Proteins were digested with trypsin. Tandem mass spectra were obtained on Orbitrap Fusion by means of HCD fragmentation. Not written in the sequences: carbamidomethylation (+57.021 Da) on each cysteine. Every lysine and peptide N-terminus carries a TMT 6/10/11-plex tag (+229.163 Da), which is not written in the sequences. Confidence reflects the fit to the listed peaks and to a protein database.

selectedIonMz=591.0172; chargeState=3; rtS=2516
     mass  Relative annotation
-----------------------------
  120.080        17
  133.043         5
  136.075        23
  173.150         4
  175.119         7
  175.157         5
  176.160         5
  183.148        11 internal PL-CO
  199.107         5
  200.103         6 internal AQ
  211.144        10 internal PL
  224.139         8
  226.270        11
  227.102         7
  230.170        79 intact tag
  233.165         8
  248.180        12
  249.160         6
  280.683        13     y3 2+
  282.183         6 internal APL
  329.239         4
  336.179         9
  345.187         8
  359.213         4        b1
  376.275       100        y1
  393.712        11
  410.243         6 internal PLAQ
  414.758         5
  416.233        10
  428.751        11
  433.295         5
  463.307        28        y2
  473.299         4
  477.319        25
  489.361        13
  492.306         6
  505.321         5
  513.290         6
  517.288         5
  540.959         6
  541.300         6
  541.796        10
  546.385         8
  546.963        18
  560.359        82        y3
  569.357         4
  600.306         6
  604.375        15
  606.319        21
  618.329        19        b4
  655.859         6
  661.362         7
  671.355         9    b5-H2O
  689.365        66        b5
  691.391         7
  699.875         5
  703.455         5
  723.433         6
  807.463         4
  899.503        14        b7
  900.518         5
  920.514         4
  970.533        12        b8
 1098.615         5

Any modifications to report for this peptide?
None to report.

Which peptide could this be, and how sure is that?
EASTAPLAQIPSK (confidence 0.99)